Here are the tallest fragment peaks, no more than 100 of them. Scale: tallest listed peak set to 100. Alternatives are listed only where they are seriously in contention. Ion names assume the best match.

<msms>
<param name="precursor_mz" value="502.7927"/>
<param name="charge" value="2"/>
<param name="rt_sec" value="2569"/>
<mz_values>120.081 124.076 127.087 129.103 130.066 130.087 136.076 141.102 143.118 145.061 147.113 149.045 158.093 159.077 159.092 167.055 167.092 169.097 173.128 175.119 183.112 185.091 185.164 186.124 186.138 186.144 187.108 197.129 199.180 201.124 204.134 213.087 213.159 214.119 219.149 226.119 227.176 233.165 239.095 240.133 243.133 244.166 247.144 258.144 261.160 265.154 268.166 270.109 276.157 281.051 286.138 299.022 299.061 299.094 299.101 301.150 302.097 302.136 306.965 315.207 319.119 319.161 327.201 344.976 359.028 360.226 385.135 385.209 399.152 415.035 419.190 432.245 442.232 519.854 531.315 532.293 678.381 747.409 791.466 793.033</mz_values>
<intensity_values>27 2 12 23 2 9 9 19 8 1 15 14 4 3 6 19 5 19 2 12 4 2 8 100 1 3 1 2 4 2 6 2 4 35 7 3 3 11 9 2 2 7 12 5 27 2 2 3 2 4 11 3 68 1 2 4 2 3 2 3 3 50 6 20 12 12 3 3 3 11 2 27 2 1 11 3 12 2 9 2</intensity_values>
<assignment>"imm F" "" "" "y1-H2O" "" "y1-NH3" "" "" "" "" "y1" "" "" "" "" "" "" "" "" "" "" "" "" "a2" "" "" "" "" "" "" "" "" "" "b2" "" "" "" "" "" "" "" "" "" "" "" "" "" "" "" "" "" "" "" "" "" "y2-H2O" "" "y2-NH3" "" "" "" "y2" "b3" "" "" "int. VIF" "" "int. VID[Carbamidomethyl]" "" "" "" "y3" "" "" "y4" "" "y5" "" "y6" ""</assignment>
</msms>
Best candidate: NVIFVID[Carbamidomethyl]K 75%
Observed mass: 1003.571 Da

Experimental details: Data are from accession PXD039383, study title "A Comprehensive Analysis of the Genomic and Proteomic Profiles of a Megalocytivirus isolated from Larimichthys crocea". The sample was obtained from Megalocytivirus sp. Conditions of this sample: strain: FD201807; material: supernatant of virus-infected cells; genome: OQ475017. Protein cleavage by trypsin. Instrument: Q Exactive HF (fragmentation by HCD).